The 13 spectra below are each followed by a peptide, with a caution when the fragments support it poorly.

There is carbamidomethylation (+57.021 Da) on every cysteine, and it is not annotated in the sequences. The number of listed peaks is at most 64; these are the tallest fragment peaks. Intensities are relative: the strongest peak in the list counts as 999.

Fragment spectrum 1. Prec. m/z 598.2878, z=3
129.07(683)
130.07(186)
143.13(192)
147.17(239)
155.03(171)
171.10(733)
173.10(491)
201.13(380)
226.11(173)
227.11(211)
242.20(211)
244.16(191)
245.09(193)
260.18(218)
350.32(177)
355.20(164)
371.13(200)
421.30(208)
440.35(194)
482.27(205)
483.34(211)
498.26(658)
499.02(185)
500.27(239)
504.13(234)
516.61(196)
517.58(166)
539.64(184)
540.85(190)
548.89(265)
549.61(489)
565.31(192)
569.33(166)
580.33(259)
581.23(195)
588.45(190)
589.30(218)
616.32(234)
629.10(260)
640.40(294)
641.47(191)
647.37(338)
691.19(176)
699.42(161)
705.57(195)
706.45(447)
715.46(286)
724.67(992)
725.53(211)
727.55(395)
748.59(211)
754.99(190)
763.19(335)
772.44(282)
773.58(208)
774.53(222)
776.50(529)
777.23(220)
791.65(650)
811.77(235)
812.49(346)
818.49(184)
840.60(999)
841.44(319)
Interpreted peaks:
mz,ion
840.60,y17^2
171.10,b2
129.07,y1-H2O
791.65,y17-H3PO4^2
776.50,y15^2
727.55,y15-H3PO4^2
647.37,y11^2
763.19,y16-H3PO4^2
772.44,y7
147.17,y1
500.27,b7
260.18,y2
242.20,b3
482.27,b7-H2O
143.13,a2
588.45,y5
691.19,y12^2
Match: LGAGGGSPEKS(ph)PSAQELK
ID confidence: 85%
Competing matches: LGAGGGSPEKSPS(ph)AQELK (5%); LGAGGGS(ph)PEKSPSAQELK (5%)
The doubt is over which residue is modified.
Chemical formula: C72H122N21O30P
Calculated monoisotopic mass: 1791.8404 Da
Taxon: Homo sapiens
Measured neutral mass: 1791.842 Da
Residues the ladder does not order: P8-S11, P12-S13, A14-E16

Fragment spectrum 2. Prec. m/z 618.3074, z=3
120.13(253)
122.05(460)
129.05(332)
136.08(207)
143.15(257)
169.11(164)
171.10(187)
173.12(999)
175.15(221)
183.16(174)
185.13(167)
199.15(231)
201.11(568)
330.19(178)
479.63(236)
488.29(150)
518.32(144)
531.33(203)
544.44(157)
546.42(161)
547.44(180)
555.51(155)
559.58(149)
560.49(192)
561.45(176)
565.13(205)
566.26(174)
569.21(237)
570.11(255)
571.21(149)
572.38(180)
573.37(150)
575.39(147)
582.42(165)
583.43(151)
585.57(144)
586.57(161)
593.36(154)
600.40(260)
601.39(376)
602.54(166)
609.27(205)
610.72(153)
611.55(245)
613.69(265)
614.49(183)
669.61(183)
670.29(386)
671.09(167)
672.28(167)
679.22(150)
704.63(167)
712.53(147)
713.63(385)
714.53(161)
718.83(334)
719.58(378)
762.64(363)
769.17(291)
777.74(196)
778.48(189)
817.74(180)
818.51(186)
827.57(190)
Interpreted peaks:
mz,ion
173.12,a2
201.11,b2
670.29,y12^2 or y6-H3PO4
713.63,y14-H3PO4^2
601.39,y5
762.64,y14^2
718.83,y13^2
175.15,y1
330.19,b3
183.16,b2-H2O
602.54,y5 13C
Match: SLESPLSSGKVS(ph)PESIR
ID confidence: 95%
Chemical formula: C75H130N21O31P
Calculated monoisotopic mass: 1851.8979 Da
Taxon: Homo sapiens
Measured neutral mass: 1851.900 Da
Residues the ladder does not order: S1-L2, P5-S12, P13-I16

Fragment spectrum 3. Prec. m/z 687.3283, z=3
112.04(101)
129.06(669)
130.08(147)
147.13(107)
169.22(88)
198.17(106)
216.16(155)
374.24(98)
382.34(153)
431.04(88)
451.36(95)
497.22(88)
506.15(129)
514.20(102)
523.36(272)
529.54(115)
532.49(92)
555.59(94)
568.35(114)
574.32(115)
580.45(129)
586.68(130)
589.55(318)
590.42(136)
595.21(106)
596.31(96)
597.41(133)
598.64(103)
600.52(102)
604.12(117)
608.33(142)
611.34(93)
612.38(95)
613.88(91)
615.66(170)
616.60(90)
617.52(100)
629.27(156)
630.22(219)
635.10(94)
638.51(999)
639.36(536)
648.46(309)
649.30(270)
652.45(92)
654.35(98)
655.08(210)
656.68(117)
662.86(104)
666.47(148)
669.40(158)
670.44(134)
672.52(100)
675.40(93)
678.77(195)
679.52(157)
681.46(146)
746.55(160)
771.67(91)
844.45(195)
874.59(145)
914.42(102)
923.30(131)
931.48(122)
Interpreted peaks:
mz,ion
129.06,y1-H2O
648.46,y13^2
523.36,b10^2
844.45,b18-H3PO4^2 or b8-NH3
669.40,y6
216.16,b2
382.34,b8-H3PO4^2
666.47,b7-H3PO4
681.46,p-H2O^3
874.59,y17^2
597.41,b6
506.15,y5
147.13,y1
198.17,b2-H2O
600.52,y12^2
914.42,y9
451.36,b5-H2O
Match: KSPVGKS(ph)PPSTGSTYGSSQK
ID confidence: 85%
Competing matches: KS(ph)PVGKSPPSTGSTYGSSQK (5%)
The doubt is over which residue is modified.
Chemical formula: C84H139N24O34P
Calculated monoisotopic mass: 2058.9623 Da
Taxon: Homo sapiens
Measured neutral mass: 2058.963 Da
Residues the ladder does not order: K1-S2, V4-K6, P9-S10, G12-T14, G16-Q19

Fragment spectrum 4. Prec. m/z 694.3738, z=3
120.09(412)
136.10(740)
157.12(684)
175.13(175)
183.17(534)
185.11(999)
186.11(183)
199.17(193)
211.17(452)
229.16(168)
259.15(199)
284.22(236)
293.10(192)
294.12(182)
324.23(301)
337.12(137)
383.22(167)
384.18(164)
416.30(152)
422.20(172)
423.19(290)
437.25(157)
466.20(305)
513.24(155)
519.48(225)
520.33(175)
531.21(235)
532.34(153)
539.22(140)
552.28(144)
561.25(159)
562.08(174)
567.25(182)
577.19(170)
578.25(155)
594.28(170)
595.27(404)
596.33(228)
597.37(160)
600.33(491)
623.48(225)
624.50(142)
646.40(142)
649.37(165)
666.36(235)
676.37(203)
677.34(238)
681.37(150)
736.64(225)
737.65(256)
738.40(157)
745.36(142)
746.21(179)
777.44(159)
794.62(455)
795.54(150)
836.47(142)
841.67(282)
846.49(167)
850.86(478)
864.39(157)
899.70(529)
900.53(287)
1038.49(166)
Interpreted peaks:
mz,ion
185.11,b2
136.10,immonium Y
157.12,a2 or y1-H2O
899.70,y15^2
600.33,y15^3 or y16-H3PO4^3
850.86,y14^2
794.62,y13^2
595.27,b12-H3PO4^2
677.34,y5-NH3
284.22,b3
531.21,y4
676.37,y5-H2O
175.13,y1
777.44,y6-H2O
864.39,y7-H3PO4
513.24,y4-H2O
416.30,y3
681.37,y11^2
Match: AIVPILLDANVS(ph)TYDKIR
ID confidence: 80%
Competing matches: AIVPILLDANVST(ph)YDKIR (20%)
The doubt is over which residue is modified.
Taxon: Homo sapiens
Measured neutral mass: 2080.100 Da

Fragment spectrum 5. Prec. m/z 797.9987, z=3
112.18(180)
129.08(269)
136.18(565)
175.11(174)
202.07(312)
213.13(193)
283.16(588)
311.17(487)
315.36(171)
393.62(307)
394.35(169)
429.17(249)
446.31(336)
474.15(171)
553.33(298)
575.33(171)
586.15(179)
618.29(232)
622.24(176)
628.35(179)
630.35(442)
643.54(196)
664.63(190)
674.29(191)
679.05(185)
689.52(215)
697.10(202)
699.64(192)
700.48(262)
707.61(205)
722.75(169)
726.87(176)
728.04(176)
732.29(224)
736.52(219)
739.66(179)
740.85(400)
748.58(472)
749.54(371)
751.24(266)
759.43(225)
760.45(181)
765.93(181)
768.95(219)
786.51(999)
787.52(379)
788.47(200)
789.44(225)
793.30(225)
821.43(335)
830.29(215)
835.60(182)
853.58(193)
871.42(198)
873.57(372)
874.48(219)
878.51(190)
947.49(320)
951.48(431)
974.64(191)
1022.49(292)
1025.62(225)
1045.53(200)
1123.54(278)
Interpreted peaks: none
Match: not identified
Measured neutral mass: 2390.974 Da

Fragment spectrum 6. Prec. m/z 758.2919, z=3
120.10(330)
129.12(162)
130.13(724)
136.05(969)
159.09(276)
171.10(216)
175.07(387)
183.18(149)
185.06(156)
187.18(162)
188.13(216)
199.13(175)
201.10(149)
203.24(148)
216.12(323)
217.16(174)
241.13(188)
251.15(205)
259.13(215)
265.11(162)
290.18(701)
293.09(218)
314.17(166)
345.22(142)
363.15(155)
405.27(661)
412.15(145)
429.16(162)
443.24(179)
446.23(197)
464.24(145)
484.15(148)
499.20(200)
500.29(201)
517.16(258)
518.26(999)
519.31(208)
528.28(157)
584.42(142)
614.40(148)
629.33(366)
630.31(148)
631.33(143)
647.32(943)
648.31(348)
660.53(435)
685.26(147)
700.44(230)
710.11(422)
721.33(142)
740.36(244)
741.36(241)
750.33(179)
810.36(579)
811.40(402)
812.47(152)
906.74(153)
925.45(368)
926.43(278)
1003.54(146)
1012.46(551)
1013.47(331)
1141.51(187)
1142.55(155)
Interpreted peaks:
mz,ion
518.26,y4
136.05,immonium Y
647.32,y5
290.18,y2
405.27,y3
810.36,y6
1012.46,y8
175.07,y1
925.45,y7
648.31,y5 13C
1013.47,y8 13C
120.10,immonium F
216.12,b2
926.43,y7 13C
159.09,immonium W
188.13,a2
519.31,y4 13C
500.29,y4-H2O
446.23,b4-H2O
1141.51,y9
199.13,b2-NH3
363.15,b3
1142.55,y9 13C
203.24,y3^2
464.24,b4
345.22,b3-H2O
721.33,b6
Match: NTFTAWS(ph)DEESDYEIDDR
ID confidence: 90%
Competing matches: NTFT(ph)AWSDEESDYEIDDR (10%)
The doubt is over which residue is modified.
Chemical formula: C93H130N23O42P
Calculated monoisotopic mass: 2271.8481 Da
Taxon: Homo sapiens
Measured neutral mass: 2271.854 Da
Residues the ladder does not order: N1-T2, A5-W6, S7-E9

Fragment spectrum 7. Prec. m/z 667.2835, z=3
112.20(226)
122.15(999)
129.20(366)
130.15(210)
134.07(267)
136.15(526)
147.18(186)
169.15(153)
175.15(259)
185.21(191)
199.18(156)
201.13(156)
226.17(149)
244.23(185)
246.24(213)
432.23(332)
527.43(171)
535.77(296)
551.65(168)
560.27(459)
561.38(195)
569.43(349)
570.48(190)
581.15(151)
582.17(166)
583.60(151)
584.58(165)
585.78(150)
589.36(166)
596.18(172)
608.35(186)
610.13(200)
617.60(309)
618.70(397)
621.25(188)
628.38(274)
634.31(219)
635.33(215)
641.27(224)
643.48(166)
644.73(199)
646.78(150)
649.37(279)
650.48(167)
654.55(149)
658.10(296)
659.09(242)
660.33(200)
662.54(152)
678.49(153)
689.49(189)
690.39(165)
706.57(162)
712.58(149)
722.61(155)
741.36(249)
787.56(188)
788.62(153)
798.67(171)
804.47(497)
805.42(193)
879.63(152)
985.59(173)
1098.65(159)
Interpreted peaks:
mz,ion
136.15,immonium Y
804.47,y7
560.27,y5
432.23,y4
175.15,y1
741.36,y14-H3PO4^2
641.27,b6-H2O
246.24,y2
561.38,y5 13C
805.42,y7 13C
689.49,y6
527.43,y14^3
879.63,y16-H3PO4^2
Match: GSYLTHEAS(ph)GLDEQGEAR
ID confidence: 70%
Competing matches: GSYLT(ph)HEASGLDEQGEAR (25%)
The doubt is over which residue is modified.
Taxon: Homo sapiens
Measured neutral mass: 1998.829 Da

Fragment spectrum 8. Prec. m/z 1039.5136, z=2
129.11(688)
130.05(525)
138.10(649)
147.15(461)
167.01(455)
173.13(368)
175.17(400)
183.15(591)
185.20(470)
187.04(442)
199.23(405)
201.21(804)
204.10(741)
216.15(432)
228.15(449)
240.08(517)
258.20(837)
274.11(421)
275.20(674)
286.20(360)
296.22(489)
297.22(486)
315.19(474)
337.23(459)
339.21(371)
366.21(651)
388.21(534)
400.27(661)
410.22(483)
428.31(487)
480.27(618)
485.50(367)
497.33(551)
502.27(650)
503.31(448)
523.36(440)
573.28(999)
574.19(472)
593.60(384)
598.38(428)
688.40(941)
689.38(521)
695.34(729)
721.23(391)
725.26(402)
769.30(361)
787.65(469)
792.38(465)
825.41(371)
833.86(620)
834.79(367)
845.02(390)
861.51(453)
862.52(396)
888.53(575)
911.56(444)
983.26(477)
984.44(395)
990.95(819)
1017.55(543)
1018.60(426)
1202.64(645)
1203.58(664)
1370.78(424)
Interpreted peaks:
mz,ion
573.28,y5 or y10^2
688.40,y6
990.95,p-H3PO4^2
201.21,b2
129.11,y1-H2O
275.20,y2
502.27,y4
1202.64,y11
183.15,b2-H2O
888.53,y8
1017.55,y9
388.21,y3
689.38,y6 13C
296.22,b3-H2O
428.31,b5
983.26,y19^2
147.15,y1
523.36,b6-H2O
1018.60,y9 13C
1370.78,y13
173.13,a2
286.20,a3
Match: LSLGGIS(ph)PAGQETVDANLQK
ID confidence: 98%
Chemical formula: C85H145N24O34P
Calculated monoisotopic mass: 2077.0093 Da
Taxon: Homo sapiens
Measured neutral mass: 2077.013 Da
Residues the ladder does not order: L3-G5, I6-S7, P8-A9, G10-Q11, T13-V14, D15-A16

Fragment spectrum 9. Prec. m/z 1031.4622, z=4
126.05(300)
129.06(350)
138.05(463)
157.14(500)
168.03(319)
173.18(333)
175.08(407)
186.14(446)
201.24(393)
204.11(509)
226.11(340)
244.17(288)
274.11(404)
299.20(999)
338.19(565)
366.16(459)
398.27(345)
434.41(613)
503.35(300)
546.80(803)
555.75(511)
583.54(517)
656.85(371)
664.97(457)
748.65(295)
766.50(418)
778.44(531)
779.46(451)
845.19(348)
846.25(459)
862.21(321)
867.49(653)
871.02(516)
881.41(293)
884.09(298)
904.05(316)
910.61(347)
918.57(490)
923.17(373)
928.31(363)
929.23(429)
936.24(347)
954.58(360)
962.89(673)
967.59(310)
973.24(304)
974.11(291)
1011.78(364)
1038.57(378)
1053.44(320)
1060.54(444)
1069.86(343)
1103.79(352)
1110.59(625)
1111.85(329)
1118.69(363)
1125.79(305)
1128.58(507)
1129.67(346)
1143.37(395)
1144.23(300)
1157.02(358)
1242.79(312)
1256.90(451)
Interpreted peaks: none
Match: no confident match
Measured neutral mass: 4121.820 Da

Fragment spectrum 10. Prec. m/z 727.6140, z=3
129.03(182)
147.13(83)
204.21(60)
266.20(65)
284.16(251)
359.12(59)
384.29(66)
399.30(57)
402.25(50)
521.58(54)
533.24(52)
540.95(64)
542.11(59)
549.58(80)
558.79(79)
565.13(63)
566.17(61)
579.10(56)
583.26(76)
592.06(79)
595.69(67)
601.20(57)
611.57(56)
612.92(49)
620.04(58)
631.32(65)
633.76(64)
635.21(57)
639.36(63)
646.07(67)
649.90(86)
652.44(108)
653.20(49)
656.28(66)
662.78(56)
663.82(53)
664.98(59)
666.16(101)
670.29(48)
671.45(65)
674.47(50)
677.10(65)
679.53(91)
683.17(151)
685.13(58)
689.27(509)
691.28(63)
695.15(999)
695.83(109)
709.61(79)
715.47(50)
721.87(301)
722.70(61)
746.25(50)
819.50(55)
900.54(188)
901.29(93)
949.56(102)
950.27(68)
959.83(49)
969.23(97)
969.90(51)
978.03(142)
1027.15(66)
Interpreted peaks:
mz,ion
695.15,p-H3PO4^3
721.87,p-H2O^3
284.16,y2
900.54,b16-H3PO4^2 or y7
129.03,y1-H2O
978.03,y17-H3PO4^2
949.56,b16^2
969.23,y16^2 or b17-H3PO4^2
649.90,b12-H3PO4^2
147.13,y1
558.79,y9^2
583.26,b5
950.27,b8
656.28,y5
266.20,y2-H2O
639.36,y5-NH3
359.12,b3
399.30,y3
819.50,y14-H3PO4^2
533.24,b9^2
Match: KDDSHS(ph)AEDSEDEKEDHK
ID confidence: 60%
Competing matches: KDDSHSAEDS(ph)EDEKEDHK (30%); KDDS(ph)HSAEDSEDEKEDHK (5%)
The doubt is over which residue is modified.
Taxon: Homo sapiens
Measured neutral mass: 2179.820 Da

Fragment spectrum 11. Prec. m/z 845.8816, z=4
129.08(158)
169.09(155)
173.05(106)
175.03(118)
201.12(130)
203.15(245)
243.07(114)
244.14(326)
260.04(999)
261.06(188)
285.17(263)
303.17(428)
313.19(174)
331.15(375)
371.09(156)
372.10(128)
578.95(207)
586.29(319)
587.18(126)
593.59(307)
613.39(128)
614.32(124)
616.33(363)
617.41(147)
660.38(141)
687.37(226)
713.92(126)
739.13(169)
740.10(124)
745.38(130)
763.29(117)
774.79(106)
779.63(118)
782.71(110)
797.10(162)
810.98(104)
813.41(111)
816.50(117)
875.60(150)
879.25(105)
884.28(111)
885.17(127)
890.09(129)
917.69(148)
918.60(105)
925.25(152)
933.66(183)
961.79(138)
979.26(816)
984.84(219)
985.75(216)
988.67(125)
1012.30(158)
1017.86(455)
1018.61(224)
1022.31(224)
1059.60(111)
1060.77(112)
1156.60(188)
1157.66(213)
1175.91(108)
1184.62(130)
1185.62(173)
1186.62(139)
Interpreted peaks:
mz,ion
260.04,b3
1017.86,y31^3
303.17,a4
331.15,b4
616.33,y6
244.14,y2
586.29,b7
203.15,b2
687.37,y7
1157.66,b13
578.95,y12^2
1156.60,y12
933.66,y18^2
313.19,b4-H2O
129.08,y1-H2O
617.41,y6 13C
961.79,y29^3
1184.62,y24^2
885.17,y17^2 or b20-H2O^2
587.18,b7 13C
175.03,a2
816.50,y8
1059.60,y11
Match: SDGAPASDSKPGSSEAAPSSKET(ph)PAATEAPSSTPK
ID confidence: 55%
Competing matches: SDGAPASDSKPGSSEAAPS(ph)SKETPAATEAPSSTPK (20%); SDGAPASDSKPGSSEAAPSS(ph)KETPAATEAPSSTPK (15%)
The doubt is over which residue is modified.
Taxon: Homo sapiens
Measured neutral mass: 3379.497 Da

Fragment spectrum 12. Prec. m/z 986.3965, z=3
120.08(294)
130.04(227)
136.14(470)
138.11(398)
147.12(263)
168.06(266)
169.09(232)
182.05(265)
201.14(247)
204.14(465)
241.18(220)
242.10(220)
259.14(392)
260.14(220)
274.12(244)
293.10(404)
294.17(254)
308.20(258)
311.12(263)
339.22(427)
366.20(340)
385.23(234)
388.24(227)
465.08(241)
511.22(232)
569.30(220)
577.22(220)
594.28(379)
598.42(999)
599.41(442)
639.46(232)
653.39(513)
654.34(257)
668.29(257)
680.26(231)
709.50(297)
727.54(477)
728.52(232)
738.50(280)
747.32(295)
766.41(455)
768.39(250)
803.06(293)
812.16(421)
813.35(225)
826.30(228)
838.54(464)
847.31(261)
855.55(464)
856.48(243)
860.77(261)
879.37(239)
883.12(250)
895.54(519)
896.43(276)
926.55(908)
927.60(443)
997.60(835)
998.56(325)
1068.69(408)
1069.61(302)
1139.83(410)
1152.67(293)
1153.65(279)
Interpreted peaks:
mz,ion
598.42,y5
926.55,y8
997.60,y9
895.54,b7
727.54,y6
855.55,y7
766.41,b6
927.60,y8 13C
599.41,y5 13C
1139.83,y11
1068.69,y10
998.56,y9 13C
1069.61,y10 13C
709.50,y6-H2O
147.12,y1
860.77,b14-H3PO4^2
201.14,a2
856.48,y7 13C
385.23,b3
728.52,y6 13C
388.24,y3
569.30,b5-H3PO4
Match: DIRS(ph)DVEES(ph)DS(ph)SEEAAAAQEPLQLK
ID confidence: 40%
Competing matches: DIRS(ph)DVEES(ph)DSS(ph)EEAAAAQEPLQLK (40%); DIRS(ph)DVEESDS(ph)S(ph)EEAAAAQEPLQLK (20%)
The doubt is over which residue is modified.
Taxon: Homo sapiens
Measured neutral mass: 2956.168 Da

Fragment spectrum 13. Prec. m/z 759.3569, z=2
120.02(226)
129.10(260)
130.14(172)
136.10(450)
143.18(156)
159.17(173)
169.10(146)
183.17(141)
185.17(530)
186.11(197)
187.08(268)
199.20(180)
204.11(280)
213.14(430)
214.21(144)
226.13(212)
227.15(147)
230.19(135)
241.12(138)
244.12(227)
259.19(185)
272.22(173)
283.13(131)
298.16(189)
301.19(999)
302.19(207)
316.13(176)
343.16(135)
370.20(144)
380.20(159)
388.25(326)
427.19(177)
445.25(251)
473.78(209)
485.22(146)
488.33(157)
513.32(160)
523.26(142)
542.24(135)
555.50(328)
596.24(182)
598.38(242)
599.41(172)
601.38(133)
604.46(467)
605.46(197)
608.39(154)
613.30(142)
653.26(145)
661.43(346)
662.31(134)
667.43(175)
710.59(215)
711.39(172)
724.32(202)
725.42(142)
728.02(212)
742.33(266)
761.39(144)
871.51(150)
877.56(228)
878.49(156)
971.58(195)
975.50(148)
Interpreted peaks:
mz,ion
301.19,y3
185.17,a2
604.46,y11-H3PO4^2
136.10,immonium Y
213.14,b2
388.25,y4
204.11,y2
187.08,y2-NH3
129.10,y1-H2O
445.25,b4-H3PO4
598.38,y6
877.56,y9-H3PO4
710.59,p-H3PO4^2
667.43,y7-H3PO4
488.33,y9^2
878.49,y8
975.50,y9
653.26,y11^2
370.20,y4-H2O
542.24,b5-H3PO4
283.13,y3-H2O
Match: VLYS(ph)PIS(ph)PLSPGK
ID confidence: 95%
Chemical formula: C64H106N14O24P2
Calculated monoisotopic mass: 1516.6980 Da
Taxon: Homo sapiens
Measured neutral mass: 1516.699 Da
Residues the ladder does not order: V1-L2, Y3-S4, I6-S7, P8-L9, G12-K13

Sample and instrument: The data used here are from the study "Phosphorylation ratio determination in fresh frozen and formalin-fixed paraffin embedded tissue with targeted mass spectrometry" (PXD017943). The sample material stems from Homo sapiens. For these measurements the instrument was Orbitrap Fusion Lumos. The fragment scans are low resolution (about ±0.5 m/z).